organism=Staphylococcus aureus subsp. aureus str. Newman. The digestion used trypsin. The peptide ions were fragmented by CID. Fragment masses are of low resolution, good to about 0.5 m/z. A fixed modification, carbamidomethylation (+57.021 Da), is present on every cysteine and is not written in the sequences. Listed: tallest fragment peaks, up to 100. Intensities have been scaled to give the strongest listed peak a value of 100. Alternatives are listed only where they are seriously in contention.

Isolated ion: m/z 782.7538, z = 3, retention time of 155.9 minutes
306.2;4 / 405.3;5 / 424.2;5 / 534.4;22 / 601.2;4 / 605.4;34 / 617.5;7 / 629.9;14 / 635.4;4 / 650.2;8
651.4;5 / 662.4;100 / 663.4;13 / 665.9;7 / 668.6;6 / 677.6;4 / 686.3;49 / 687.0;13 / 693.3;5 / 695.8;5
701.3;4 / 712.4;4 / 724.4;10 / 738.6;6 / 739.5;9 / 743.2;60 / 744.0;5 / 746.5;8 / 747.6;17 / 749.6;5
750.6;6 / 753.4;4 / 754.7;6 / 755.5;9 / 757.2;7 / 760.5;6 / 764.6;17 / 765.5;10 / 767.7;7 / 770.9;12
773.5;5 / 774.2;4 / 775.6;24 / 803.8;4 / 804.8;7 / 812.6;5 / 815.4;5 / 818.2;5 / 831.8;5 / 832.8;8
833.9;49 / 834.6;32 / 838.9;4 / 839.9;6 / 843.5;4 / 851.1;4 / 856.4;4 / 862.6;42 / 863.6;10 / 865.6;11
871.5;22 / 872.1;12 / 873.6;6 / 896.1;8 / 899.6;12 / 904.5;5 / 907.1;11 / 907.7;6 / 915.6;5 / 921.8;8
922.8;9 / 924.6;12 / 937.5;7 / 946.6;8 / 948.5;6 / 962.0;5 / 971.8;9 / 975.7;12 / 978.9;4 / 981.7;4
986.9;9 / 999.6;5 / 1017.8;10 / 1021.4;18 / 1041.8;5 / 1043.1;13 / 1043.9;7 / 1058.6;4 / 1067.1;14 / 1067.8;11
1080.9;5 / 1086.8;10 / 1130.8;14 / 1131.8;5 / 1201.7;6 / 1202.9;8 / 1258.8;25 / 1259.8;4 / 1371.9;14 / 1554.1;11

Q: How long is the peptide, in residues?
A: 23 amino acid residues.

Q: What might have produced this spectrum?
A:
  VSGEMLESALIAGLISIGAEVMR [99%]

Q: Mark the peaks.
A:
ion	m/z
y2	306.2
y3	405.3
y4	534.4
y5	605.4
b6	617.5
b13++	629.9
y6	662.4
y6 13C	663.4
b14++	686.3
b15++	743.2
b7	746.5
y7	775.6
b8-H2O	815.4
b17-H2O++	833.9
y8	862.6
y8 13C	863.6
y17++	865.6
b18++	871.5
b9	904.5
b19++	907.1
b20++	971.8
y9	975.7
b10-H2O	999.6
b21++	1021.4
y21++	1080.9
b22++	1086.8
b11	1130.8
b11 13C	1131.8
b12	1201.7
b13	1258.8
b13 13C	1259.8
b14	1371.9

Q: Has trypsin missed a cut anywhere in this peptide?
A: Zero missed sites.

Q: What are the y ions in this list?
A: y2, y3, y4, y5, y6, y7, y8, y9, y17 and y21.

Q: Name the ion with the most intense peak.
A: m/z 662.4 is y6: the last 6 residues (GAEVMR), charge 1+.

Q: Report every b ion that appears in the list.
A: b6, b7, b9, b11, b12, b13, b14, b15, b18, b19, b20, b21 and b22.